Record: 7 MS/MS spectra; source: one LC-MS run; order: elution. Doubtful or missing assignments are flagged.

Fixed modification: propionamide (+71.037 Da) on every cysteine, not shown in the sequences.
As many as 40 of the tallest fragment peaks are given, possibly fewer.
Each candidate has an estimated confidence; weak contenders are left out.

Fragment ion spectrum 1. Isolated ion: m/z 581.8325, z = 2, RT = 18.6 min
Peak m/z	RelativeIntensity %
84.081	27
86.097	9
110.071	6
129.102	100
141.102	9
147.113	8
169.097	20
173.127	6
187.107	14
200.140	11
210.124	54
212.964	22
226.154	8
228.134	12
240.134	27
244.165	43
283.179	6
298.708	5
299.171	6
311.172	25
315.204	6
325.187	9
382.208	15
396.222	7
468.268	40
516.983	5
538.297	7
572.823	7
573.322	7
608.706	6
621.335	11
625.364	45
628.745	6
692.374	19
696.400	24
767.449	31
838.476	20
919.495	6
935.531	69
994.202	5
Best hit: [Formyl]-AKPAAAPAAAAPK, very likely
Mods: formylation on the N-terminus
Molecular formula: C52H87N15O15
Calculated monoisotopic mass: 1161.6506 Da
Protein: Dihydrolipoyllysine-residue succinyltransferase component of 2-oxoglutarate dehydrogenase complex, mitochondrial (DLST, P11179)
Position in protein: 154-166
Order taken from the database: A1-K2, P7-A10
Matched peaks:
84.081  K-17 immonium
129.102  y1-18
141.102  internal-PA-28
147.113  y1
169.097  internal-PA
200.140  a2
210.124  b2-18
226.154  y2-18
228.134  b2
240.134  internal-PAA
244.165  y2
311.172  internal-PAAA
315.204  y3
325.187  b3
382.208  internal-PAAAA
396.222  b4
468.268  y11^2+
538.297  b6
572.823  parent-18^2+
573.322  parent-17^2+
625.364  y7
696.400  y8
767.449  y9
838.476  y10
919.495  b11
935.531  y11

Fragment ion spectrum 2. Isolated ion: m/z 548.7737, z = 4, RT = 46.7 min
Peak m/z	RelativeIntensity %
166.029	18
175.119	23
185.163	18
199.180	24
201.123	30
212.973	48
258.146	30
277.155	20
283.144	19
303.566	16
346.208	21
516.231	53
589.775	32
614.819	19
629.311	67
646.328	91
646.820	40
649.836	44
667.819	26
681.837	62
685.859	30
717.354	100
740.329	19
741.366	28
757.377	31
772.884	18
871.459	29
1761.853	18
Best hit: KEEELQAALGRLDDEM[Oxidation]AQK at M+2, very likely
Mods: oxidation on M16
Molecular formula: C90H152N26O35S
Calculated monoisotopic mass: 2189.0634 Da
Protein: Myosin-11 (MYH11, A0A3Q1LWN6)
Position in protein: 1095-1113
Order taken from the database: K1-E2, G10-M16, A17-K19
Matched peaks:
258.146  b2
346.208  y3
516.231  b4
589.775  y10^2+
629.311  b5
646.328  y11^2+
649.836  y12-64^2+
681.837  y12^2+
717.354  y13^2+
757.377  b6
772.884  y14-17^2+

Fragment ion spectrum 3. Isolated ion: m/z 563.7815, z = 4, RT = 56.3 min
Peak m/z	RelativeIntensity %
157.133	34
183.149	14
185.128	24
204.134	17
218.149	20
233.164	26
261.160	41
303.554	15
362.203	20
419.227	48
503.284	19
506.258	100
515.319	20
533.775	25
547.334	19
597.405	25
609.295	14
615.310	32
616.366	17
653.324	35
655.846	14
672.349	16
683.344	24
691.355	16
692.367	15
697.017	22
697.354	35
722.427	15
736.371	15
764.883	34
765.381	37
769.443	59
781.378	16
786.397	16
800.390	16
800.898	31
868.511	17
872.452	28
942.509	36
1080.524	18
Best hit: W[Dioxidation]RYPSLSLHGIEGAFSGSGAK, likely
Matched peaks:
218.149  y2
362.203  y4
419.227  y5
506.258  y6
609.295  y13^2+
615.310  b10^2+
653.324  y7
736.371  b12^2+
764.883  b13^2+
765.381  b13^2+ 13C
781.378  y9
800.390  b14^2+
800.898  y17-17^2+
1080.524  y12

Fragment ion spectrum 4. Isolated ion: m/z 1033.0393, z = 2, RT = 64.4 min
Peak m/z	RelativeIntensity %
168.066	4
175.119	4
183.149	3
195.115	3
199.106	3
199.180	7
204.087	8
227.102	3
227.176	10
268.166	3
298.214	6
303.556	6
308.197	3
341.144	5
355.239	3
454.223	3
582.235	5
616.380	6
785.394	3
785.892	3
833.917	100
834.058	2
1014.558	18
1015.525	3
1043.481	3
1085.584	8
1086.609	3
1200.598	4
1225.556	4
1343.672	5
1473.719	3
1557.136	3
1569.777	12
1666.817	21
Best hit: ILATPPEE[Methyl]DAPSVDITNIR, likely; or ILATPPEED[Methyl]APSVDITNIR, long shot
Localization is not certain.
Protein: Transketolase (TKT, Q6B855)
Position in protein: 284-302
Matched peaks under the best match:
175.119  y1
199.106  internal-TP
199.180  a2
227.102  internal-PE
227.176  b2
298.214  b3
616.380  y5
785.394  y14^2+
785.892  y14^2+ 13C
833.917  y15^2+
1014.558  y9
1085.584  y10
1200.598  y11
1343.672  y12
1569.777  y14
1666.817  y15

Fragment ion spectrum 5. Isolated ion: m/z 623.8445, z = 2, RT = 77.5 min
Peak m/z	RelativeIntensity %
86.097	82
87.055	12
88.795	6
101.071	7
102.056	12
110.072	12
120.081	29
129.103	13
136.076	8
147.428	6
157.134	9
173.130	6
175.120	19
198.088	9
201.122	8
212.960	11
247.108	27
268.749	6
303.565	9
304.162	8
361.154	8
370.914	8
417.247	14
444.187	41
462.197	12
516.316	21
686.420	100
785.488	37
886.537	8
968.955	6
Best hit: [Formyl]-FANTVGLVIER, very likely
Mods: formylation on the N-terminus
Molecular formula: C56H91N15O17
Calculated monoisotopic mass: 1245.6717 Da
Protein: 3-hydroxyanthranilate 3,4-dioxygenase (HAAO, Q0VCA8)
Position in protein: 96-106
Order taken from the database: F1-A2, G6-L7
Matched peaks:
86.097  L/I immonium
87.055  N immonium
102.056  E immonium
120.081  F immonium
173.130  internal-TV-28
175.120  y1
201.122  internal-TV
247.108  b2
304.162  y2
361.154  b3
417.247  y3
444.187  b4-18
462.197  b4
516.316  y4
686.420  y6
785.488  y7
886.537  y8

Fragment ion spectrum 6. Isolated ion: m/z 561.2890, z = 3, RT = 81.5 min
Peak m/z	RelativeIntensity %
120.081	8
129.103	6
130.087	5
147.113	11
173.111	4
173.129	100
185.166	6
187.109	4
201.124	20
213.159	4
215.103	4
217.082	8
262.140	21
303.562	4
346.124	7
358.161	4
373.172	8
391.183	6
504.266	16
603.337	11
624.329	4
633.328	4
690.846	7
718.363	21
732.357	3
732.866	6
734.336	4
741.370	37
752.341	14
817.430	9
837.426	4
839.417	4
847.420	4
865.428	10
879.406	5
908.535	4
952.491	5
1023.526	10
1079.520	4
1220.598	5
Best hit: SLTDELALVDVLEDK plus a sodium ion in place of a proton (+21.982 Da), site not determined, very likely
Matched peaks:
129.103  y1-18
130.087  y1-17
147.113  y1
173.129  a2
185.166  internal-LV-28
187.109  internal-VD-28
201.124  b2
213.159  internal-LV
215.103  internal-VD
217.082  internal-TD
262.140  y2
358.161  internal-LED
373.172  y3-18
391.183  y3
504.266  y4
603.337  y5
624.329  y11-18^2+
633.328  y11^2+
690.846  y12^2+
718.363  y6
732.866  y13-17^2+
734.336  b7-18
741.370  y13^2+
752.341  b7
817.430  y7
847.420  b8-18
865.428  b8
1079.520  b10

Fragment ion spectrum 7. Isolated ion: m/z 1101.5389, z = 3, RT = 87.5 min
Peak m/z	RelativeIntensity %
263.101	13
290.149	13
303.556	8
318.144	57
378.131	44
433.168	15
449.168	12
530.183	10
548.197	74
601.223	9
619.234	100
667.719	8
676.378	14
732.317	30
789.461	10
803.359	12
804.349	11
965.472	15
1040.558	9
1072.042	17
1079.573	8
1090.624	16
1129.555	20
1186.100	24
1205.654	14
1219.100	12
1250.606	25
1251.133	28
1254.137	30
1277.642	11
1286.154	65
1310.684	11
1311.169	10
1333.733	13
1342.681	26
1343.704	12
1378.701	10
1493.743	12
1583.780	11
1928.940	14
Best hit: [Formyl]-AAFDDAIAELDTLSEESYKDSTLIM[Oxidation]QLLR, very likely
Mods: formylation on the N-terminus and oxidation on M25
Molecular formula: C143H228N34O53S
Calculated monoisotopic mass: 3301.5912 Da
Protein: 14-3-3 protein epsilon (YWHAE, P62261)
Position in protein: 197-225
Order taken from the database: A1-F3, T12-L13, S14-Y18, S21-L23, M25-R29
Matched peaks:
263.101  internal-FD
290.149  a3
318.144  b3
433.168  b4
449.168  internal-AFDD
530.183  b5-18
548.197  b5
601.223  b6-18
619.234  b6
676.378  y5
732.317  b7
789.461  y6
803.359  b8
1072.042  y18^2+
1090.624  y9
1129.555  y19^2+
1186.100  y20^2+
1205.654  y10
1250.606  y21^2+
1254.137  y22-64^2+
1277.642  y22-17^2+
1286.154  y22^2+
1310.684  y23-64^2+
1333.733  y11
1342.681  y23^2+
1928.940  y16

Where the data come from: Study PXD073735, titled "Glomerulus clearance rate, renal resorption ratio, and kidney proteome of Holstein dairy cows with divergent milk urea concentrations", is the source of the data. The sample analysed here came from Bos taurus. Sample conditions: strain: German Holstein; material: kidney cortex and medulla; medium: total mixed ration, 15% crude protein. Cleavage enzyme: trypsin. MS instrument: Q Exactive HF.